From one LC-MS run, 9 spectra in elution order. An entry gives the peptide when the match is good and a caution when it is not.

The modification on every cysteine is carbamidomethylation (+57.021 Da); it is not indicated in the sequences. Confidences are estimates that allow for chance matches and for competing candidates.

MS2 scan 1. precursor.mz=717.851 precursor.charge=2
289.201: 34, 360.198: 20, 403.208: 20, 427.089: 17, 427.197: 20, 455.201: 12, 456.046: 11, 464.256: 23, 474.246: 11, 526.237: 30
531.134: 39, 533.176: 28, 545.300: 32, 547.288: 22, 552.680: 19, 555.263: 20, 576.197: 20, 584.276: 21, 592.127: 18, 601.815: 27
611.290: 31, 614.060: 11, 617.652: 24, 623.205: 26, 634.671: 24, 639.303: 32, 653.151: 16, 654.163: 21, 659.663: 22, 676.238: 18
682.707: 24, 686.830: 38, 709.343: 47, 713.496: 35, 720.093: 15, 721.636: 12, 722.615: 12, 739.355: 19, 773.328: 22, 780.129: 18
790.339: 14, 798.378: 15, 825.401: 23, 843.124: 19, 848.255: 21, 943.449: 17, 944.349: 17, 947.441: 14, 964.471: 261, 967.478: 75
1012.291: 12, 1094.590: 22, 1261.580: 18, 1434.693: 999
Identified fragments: y3 (360.198), y4 (474.246), y5 (611.290), precursor-17^2 (709.343), y6 (739.355), b10-18 (943.449), y8-17 (947.441), y8 (964.471), precursor (1434.693)
Leading candidate: GGNGGKPQQHNANR, fairly confident, 90%
Explained intensity: 58%
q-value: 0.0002
Species: Caulobacter vibrioides

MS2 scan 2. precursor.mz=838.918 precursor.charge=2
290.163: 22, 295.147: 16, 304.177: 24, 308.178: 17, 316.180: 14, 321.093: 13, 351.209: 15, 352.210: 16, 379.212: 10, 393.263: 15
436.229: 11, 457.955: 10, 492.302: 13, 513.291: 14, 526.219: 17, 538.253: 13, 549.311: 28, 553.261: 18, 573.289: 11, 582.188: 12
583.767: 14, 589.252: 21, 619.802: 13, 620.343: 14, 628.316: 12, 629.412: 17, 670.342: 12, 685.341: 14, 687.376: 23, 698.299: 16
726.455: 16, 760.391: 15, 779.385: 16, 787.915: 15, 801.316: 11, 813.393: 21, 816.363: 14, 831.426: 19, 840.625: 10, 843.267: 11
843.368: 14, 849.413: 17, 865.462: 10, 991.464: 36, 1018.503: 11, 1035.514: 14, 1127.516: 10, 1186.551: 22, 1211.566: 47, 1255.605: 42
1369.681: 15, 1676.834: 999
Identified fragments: b3-18 (290.163), y2-17 (295.147), b5 (492.302), b6 (549.311), y12-18^2 (619.802), y13^2 (685.341), y7 (779.385), y9 (991.464), b10 (1035.514), y13 (1369.681), precursor (1676.834)
Leading candidate: IGHIAGHPDHAASTHR, fairly confident, 90%
Explained intensity: 64%
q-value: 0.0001
Species: Caulobacter vibrioides

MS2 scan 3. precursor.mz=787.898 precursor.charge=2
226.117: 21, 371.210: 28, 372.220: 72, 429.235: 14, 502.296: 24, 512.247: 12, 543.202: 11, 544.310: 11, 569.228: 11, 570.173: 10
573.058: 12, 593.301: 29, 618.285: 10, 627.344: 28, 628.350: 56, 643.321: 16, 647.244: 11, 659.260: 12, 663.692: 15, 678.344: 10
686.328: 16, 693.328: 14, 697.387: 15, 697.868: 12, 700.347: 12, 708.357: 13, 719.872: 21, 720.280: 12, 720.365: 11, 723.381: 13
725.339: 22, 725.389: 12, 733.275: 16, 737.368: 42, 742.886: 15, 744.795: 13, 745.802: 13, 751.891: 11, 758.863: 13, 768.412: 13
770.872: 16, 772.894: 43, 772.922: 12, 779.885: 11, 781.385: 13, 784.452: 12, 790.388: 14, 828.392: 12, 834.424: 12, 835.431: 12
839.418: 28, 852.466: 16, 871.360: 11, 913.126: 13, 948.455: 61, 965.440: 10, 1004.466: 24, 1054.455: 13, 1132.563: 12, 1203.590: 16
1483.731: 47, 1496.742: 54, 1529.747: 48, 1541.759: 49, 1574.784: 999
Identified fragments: y3 (372.220), y6 (627.344), y7-17 (725.339), y8 (839.418), b9 (948.455), b12 (1203.590), precursor (1574.784)
Leading candidate: RGEAPPQPDPSAPQK, tentative, 60%

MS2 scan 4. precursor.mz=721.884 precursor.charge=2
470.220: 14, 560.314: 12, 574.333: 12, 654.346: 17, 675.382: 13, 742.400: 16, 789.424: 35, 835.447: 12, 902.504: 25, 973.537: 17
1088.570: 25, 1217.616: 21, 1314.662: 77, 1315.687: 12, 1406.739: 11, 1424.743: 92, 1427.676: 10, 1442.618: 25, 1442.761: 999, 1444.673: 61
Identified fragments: b4 (470.220), y5 (574.333), b6 (654.346), y6 (675.382), y7 (789.424), y8 (902.504), y9 (973.537), y10 (1088.570), y11 (1217.616), y12 (1314.662), precursor (1442.761)
Leading candidate: KPEDALNTINATR, confident, 99%
Explained intensity: 83%
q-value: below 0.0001
Species: Caulobacter vibrioides

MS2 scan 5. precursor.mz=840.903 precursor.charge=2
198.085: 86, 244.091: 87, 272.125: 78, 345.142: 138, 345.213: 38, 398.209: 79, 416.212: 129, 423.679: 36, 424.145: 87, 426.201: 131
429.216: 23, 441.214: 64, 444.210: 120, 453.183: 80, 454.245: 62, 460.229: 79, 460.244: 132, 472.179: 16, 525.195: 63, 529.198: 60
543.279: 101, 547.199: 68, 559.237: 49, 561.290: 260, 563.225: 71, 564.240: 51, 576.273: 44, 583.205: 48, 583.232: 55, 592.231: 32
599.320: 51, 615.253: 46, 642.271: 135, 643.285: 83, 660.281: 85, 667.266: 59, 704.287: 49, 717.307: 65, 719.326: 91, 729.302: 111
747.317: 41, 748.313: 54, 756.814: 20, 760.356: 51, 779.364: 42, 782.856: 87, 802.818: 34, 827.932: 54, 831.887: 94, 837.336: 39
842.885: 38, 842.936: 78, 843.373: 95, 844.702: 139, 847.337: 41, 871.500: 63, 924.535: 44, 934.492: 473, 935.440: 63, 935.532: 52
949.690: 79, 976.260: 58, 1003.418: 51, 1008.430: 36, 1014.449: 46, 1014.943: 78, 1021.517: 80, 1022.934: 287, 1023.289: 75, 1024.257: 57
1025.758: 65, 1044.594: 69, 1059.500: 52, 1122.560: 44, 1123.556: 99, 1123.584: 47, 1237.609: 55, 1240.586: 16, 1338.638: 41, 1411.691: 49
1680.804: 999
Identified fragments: int(GDA) (244.091), b3 (272.125), int(GDAT) (345.142), y3 (345.213), a5 (416.212), b5-18 (426.201), b5 (444.210), y4 (460.244), y5-18 (543.279), b6 (559.237), y5 (561.290), b7-18 (642.271), b7 (660.281), a8 (719.326), b8-18 (729.302), b8 (747.317), y15-17^2 (782.856), precursor-18^2 (831.887), y8 (934.492), y9 (1021.517), y10 (1122.560), y11 (1237.609), y12 (1338.638), precursor (1680.804)
Leading candidate: VGDATDTSPYITDTPK, confident, 99%
Explained intensity: 51%
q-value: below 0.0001
Species: Caulobacter vibrioides

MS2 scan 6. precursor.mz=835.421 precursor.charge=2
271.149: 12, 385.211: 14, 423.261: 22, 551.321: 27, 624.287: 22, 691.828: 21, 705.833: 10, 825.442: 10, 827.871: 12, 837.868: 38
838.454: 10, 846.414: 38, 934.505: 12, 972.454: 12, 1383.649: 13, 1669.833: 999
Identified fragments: b3 (271.149), y3 (423.261), y5 (551.321), b12^2 (624.287), y12-17^2 (691.828), b13^2 (705.833), b8 (846.414), precursor (1669.833)
Leading candidate: GGRPVTYDWSGAYLK, fairly confident, 90%
Explained intensity: 91%
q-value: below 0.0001
Species: Caulobacter vibrioides

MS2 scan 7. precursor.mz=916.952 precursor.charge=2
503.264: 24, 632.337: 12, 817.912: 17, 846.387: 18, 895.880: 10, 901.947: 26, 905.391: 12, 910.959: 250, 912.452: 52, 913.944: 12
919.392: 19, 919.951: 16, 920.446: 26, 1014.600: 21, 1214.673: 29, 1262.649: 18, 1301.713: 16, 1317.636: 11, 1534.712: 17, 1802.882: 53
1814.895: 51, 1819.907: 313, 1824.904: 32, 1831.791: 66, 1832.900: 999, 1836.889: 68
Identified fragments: y4 (503.264), y7 (846.387), y13 (1534.712), precursor (1832.900)
Leading candidate: KGLPFLSEDEVDEQAR, tentative, 60%

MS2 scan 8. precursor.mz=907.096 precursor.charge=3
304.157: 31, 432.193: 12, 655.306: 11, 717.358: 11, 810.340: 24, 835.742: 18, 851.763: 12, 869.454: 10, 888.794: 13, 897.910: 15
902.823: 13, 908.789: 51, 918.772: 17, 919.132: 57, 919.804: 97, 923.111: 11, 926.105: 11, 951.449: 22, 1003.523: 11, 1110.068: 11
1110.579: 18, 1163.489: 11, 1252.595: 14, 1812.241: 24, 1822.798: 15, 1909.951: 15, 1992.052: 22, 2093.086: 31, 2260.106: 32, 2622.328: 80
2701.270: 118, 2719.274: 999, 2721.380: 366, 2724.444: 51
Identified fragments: y2 (304.157), b8 (810.340), b18 (1909.951), y20 (2260.106), precursor (2719.274)
Leading candidate: ESGWGGHVITAYRPDAVIDFEDER, tentative, 60%

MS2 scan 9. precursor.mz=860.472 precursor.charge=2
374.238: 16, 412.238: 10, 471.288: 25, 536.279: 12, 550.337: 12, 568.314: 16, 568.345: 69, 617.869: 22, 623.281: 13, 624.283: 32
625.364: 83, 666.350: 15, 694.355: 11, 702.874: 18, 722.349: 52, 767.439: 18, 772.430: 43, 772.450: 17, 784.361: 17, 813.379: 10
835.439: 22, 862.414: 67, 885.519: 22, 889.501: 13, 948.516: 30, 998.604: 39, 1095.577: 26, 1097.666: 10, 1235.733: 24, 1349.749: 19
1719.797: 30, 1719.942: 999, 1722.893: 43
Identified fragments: y4 (374.238), y5 (471.288), y6 (568.345), y12^2 (617.869), b6 (623.281), y7 (625.364), a7 (694.355), b7 (722.349), y15^2 (767.439), y8 (772.430), b8 (835.439), y9 (885.519), b9 (948.516), y10 (998.604), b10 (1095.577), y11 (1097.666), y13 (1349.749), precursor (1719.942)
Leading candidate: GEALDHVLLFGPPGLGK, confident, 99%
Explained intensity: 82%
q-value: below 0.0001
Species: Caulobacter vibrioides

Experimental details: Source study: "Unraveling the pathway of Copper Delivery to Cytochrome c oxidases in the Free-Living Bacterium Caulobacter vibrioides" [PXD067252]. organism=Caulobacter vibrioides NA1000. Recorded for this sample: strain: NA1000; material: whole cells. Digest: trypsin. These spectra were measured on timsTOF Pro.